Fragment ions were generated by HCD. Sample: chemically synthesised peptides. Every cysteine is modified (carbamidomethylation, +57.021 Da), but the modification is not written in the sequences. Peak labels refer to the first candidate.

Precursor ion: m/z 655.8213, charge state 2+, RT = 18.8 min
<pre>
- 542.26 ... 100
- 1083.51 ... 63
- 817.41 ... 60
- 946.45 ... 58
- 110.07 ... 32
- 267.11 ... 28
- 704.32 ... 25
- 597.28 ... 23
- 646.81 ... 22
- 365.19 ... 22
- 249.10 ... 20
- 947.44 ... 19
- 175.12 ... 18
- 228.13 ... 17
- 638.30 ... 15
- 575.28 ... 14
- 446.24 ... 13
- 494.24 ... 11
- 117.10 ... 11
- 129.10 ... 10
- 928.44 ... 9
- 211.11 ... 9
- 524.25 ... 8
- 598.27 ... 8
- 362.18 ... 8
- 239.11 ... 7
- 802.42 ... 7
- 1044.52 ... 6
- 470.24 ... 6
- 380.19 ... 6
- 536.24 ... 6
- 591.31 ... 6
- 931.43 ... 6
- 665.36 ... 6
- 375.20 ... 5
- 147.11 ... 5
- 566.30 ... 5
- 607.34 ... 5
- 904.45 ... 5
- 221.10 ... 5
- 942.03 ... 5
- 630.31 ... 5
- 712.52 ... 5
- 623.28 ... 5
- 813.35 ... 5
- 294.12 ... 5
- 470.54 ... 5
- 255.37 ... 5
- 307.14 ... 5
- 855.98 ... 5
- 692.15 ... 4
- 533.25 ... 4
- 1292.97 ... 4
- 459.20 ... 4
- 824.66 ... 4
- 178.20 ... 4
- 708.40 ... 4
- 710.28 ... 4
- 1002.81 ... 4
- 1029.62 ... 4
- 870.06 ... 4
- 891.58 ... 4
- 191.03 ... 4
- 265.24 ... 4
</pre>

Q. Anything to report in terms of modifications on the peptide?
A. Modifications to report: none.

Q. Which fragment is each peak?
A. 542.26: y9++ | 1083.51: y9 | 817.41: y7 | 946.45: y8 | 110.07: immonium H | 267.11: HE internal | 704.32: y6 | 597.28: y10-H2O++ | 646.81: p-H2O++ | 365.19: b3 | 249.10: HE-H2O internal | 175.12: y1 | 228.13: b2 | 575.28: y5 | 446.24: y4 | 494.24: b4 | 928.44: y8-H2O | 211.11: b2-NH3 | 362.18: HEL-H2O internal | 239.11: HE-CO internal | 380.19: HEL internal | 375.20: y3 | 533.25: y9-H2O++

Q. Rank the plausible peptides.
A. VQHELEEAAER
Est. probability: 0.99